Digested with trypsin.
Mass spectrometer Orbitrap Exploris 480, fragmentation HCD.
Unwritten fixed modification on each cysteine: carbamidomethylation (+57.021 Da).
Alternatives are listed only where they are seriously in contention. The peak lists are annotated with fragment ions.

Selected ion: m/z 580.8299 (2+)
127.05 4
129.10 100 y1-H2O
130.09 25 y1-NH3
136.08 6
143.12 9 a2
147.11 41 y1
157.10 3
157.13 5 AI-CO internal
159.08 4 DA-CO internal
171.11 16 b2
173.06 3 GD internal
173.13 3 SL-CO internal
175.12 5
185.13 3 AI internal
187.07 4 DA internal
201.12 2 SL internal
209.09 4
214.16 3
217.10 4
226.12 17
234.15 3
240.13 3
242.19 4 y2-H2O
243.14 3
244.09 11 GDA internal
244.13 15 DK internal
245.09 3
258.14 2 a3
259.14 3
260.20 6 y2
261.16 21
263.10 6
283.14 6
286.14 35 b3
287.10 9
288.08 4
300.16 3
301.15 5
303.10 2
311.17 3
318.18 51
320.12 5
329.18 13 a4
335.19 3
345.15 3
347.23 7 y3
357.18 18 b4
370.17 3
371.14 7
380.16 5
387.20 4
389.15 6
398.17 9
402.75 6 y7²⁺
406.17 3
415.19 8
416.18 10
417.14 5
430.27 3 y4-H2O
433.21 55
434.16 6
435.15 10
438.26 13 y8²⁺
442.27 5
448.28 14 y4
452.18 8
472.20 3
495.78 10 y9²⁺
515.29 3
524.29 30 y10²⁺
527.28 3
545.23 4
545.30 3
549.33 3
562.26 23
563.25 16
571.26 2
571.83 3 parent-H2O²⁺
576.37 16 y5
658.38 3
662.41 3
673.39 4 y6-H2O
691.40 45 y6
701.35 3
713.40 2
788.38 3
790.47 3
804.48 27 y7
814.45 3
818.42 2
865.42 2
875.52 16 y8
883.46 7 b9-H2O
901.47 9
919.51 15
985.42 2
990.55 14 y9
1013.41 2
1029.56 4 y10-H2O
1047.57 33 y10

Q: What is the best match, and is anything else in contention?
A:
1. LGDAIDKTSLK (99%)

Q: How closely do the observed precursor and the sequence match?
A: The error is +0.3 ppm relative to the theoretical m/z of 580.8297.